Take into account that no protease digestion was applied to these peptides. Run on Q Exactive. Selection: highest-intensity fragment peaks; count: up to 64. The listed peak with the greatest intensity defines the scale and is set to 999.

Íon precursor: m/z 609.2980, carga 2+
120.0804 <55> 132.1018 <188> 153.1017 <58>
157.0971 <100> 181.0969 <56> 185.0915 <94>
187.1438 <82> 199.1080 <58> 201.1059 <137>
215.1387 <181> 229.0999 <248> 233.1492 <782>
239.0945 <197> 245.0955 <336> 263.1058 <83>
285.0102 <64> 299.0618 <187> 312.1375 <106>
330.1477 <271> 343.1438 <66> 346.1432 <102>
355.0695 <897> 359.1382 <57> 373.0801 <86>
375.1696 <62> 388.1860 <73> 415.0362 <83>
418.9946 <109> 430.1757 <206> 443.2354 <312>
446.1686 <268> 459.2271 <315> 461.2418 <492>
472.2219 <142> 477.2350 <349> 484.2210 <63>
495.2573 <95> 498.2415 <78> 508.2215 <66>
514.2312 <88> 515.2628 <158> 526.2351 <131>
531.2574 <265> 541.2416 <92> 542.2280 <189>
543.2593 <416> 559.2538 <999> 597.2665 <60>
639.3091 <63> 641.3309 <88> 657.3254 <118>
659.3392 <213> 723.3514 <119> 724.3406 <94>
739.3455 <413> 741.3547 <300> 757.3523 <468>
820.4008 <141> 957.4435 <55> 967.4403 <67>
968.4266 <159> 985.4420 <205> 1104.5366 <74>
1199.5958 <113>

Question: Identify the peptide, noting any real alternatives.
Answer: SPM[Oxidation]NLPTPMTL 0.99

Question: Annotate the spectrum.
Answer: [(132.1018, "y1"), (157.0971, "a2"), (181.0969, "int. PT-H2O"), (185.0915, "b2"), (199.1080, "int. PT"), (201.1059, "int. PM-CO"), (215.1387, "y2-H2O"), (229.0999, "int. PM"), (233.1492, "y2"), (245.0955, "int. PM[Oxidation]"), (312.1375, "int. TPM-H2O"), (330.1477, "int. TPM"), (359.1382, "int. PM[Oxidation]N"), (375.1696, "int. M[Oxidation]NL"), (443.2354, "y4-H2O"), (446.1686, "b4"), (461.2418, "y4"), (472.2219, "int. PM[Oxidation]NL"), (495.2573, "b5-CH4SO"), (531.2574, "a5"), (541.2416, "b5-H2O"), (542.2280, "b5-NH3"), (559.2538, "b5"), (641.3309, "y6-H2O"), (659.3392, "y6"), (739.3455, "b7-H2O"), (757.3523, "b7"), (967.4403, "b9-H2O"), (968.4266, "b9-NH3"), (985.4420, "b9")]

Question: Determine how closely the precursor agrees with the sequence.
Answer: By calculation the m/z is 609.2989, which means an error of -1.4 ppm.